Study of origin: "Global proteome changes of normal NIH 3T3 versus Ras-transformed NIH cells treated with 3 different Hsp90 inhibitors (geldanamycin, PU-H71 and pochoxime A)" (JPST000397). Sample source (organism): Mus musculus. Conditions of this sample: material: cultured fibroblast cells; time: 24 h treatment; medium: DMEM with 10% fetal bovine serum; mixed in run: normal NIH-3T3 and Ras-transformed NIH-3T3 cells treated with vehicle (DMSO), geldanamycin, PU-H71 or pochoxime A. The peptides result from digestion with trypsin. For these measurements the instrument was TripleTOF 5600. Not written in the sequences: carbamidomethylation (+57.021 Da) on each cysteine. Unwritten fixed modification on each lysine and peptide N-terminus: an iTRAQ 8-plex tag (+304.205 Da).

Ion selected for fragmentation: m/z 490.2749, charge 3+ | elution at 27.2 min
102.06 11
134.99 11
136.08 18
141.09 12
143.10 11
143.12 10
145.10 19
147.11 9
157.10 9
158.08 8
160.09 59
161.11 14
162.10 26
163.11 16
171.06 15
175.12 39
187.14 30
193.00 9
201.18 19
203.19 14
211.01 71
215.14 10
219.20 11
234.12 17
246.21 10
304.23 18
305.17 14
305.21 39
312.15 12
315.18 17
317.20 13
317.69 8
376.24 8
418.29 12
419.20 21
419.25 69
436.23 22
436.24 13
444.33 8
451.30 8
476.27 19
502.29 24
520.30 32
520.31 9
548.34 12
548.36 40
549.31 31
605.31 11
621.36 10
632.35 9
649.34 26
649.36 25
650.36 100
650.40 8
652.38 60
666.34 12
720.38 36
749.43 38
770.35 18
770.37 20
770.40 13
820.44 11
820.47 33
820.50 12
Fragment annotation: 102.06: immonium E, 175.12: y1, 305.21: tag ion, 419.20: y3-NH3, 419.25: b1, 436.23: y3, 502.29: b2-H2O, 520.30: b2, 549.31: y4, 621.36: a3, 632.35: y5-H2O, 649.34: b3, 650.36: y5, 720.38: b4, 749.43: y6, 820.47: y7
Rank 1: NTEAVTLNFR
Probability correct: 90%
Other possibilities: n/a
Modified residues: only the fixed ones
Theoretical neutral mass: 1467.7988 Da
Precursor mass error: +2.7 ppm
Share of listed intensity explained: 39%
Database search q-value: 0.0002
Species: Mus musculus
Precursor neutral mass: 1467.803 Da
Residues whose order the peaks leave open: N8-F9